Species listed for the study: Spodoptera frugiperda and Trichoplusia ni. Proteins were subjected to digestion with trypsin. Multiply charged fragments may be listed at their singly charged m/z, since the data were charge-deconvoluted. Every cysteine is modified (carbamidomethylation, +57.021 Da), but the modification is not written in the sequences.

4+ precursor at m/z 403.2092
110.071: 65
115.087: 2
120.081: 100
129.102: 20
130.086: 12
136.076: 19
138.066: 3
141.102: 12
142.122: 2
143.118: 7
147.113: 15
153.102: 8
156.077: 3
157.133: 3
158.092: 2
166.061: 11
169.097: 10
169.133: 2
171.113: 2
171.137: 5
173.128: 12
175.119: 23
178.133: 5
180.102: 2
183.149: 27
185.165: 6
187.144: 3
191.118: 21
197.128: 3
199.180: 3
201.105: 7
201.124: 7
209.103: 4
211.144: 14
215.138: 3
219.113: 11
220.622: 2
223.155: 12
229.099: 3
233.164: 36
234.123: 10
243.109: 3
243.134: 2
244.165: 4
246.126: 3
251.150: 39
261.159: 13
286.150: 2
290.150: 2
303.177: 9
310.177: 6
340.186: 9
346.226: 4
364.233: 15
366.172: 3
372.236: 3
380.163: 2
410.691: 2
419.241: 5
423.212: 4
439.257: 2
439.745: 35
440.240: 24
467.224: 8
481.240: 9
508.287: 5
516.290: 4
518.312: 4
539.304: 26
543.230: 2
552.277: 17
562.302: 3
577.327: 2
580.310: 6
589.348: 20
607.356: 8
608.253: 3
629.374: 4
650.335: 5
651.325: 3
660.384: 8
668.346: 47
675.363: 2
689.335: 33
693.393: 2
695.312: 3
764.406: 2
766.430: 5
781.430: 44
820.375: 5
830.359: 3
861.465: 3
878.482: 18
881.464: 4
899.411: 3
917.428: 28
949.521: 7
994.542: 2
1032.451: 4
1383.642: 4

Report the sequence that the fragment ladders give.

Precursor m/z 403.2092 at 4+ works out to 1608.808 Da neutral mass.

y series, reading in from the C-terminus, initial value water plus a proton (19.018):
y1 147.113: +128.095 = K
y2 310.177: +163.064 = Y
y4 481.240: +171.063 = a gap that fits G + N (order open)
y5 552.277: +71.037 = A
y6 689.335: +137.058 = H
y7 820.375: +131.040 = M
y8 917.428: +97.053 = P
y9 1032.451: +115.023 = D
y(n) 1383.642: +351.191 = a gap, left open
Mass difference, last y ion to MH+: 226.17 = possibly L/I + L/I

b ions: N-terminus first, starting mass one proton (1.007):
b(n) 364.233: +363.226 = a gap, left open
b(n) 693.393: +329.160 = a gap, left open

Joining the ladders at b 364.233 and y 1383.642: 137.05 = H
Joining the ladders at b 364.233 and y 1032.451: 214.14 = a gap that fits L/I + T (order open)

What the steps support is <226.17>H<214.14>DPMHA<171.063>YK; they leave the rest open.

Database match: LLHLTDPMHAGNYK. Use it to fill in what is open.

LL accounts for the 226.17 gap (calc. 226.168).
LT accounts for the 214.14 gap (calc. 214.132).
GN accounts for the 171.063 gap (calc. 171.064).
Total: 1608.808 Da calculated, 1608.808 Da from the precursor.

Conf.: almost certain
Annotated peaks:
- immonium H, 110.071
- y6, 689.335
- y8, 917.428
- y1-H2O, 129.102
- immonium Y, 136.076
- y5, 552.277
- b3, 364.233
- y1, 147.113
- y1-NH3, 130.086
- y4, 481.240
- internal HLTD, 467.224
- y2, 310.177
- y7, 820.375
- y12, 1383.642
- b3-H2O, 346.226
- y9, 1032.451
- a2, 199.180
- internal AGN, 243.109
- y7^2, 410.691
- b6, 693.393